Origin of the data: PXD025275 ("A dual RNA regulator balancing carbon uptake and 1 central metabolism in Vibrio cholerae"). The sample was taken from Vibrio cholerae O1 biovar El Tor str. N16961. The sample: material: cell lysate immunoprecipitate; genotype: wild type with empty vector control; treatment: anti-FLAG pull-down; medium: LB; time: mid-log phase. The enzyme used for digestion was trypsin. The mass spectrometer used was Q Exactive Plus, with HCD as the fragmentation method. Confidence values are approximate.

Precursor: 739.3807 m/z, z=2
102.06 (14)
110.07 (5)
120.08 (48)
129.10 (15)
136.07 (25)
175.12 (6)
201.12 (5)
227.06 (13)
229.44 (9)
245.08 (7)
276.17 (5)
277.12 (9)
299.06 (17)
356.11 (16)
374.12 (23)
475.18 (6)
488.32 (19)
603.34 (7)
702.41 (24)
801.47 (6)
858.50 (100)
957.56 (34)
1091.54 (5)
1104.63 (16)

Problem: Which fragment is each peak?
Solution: y1 = 175.12; y2 = 276.17; y4 = 488.32; y5 = 603.34; y6 = 702.41; y8 = 858.50; y9 = 957.56; y10 = 1104.63; b2 = 245.08; b3 = 374.12; b2-H2O = 227.06; b3-H2O = 356.11; a1 = 102.06; EF internal = 277.12; immonium F = 120.08

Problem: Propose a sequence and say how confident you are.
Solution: EDEFVGVVDVLTR
How sure: almost certain, 99%

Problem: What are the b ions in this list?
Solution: b2 and b3.

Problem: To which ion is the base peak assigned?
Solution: It is y8 at m/z 858.50: the last 8 residues (GVVDVLTR), charge 1+.

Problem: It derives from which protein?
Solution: Elongation factor G 2 (fusA2, Q9KPM5), residues 166 to 178.

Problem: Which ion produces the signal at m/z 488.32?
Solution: The ion at m/z 488.32 is y4, corresponding to the last 4 residues (VLTR), charge 1+.